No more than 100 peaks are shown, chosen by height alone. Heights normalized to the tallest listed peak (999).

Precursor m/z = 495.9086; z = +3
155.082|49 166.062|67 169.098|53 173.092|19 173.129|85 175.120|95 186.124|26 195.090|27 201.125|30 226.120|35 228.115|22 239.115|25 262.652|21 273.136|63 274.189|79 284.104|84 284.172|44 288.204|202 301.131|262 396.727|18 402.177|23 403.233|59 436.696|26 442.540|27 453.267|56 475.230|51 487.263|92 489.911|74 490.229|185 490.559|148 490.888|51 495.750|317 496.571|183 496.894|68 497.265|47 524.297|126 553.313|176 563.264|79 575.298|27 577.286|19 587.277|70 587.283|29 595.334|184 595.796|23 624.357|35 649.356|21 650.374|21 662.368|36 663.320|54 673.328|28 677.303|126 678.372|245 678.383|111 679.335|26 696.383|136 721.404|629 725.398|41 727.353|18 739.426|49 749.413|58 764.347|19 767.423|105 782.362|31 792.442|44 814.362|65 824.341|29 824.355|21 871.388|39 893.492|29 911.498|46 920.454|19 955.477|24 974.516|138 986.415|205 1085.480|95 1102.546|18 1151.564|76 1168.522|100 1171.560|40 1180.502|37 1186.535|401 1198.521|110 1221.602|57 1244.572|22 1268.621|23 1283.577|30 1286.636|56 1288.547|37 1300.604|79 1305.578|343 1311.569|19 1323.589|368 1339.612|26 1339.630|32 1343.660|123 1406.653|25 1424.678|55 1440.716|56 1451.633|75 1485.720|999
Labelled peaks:
m/z 175.12: y1
m/z 288.20: y2
m/z 403.23: y3
m/z 489.91: p-H2O 3+
m/z 662.37: y5
m/z 677.30: b5-H2O
m/z 824.36: b6
m/z 920.45: y7
m/z 1180.50: b9-H2O
m/z 1198.52: b9
m/z 1283.58: y10-NH3
m/z 1300.60: y10
m/z 1485.72: p
Proposed peptides:
1. K[+57.0215]NHEEEMKDLR - 70%
2. something else - 30%

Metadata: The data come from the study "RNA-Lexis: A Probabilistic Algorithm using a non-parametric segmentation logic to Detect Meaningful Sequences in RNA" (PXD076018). Species sampled: Homo sapiens. Proteins were cut into peptides with trypsin. Instrument of acquisition: Orbitrap Exploris 480. These are deconvoluted peaks, so an ion of higher charge, the precursor included, can appear at its 1+ m/z.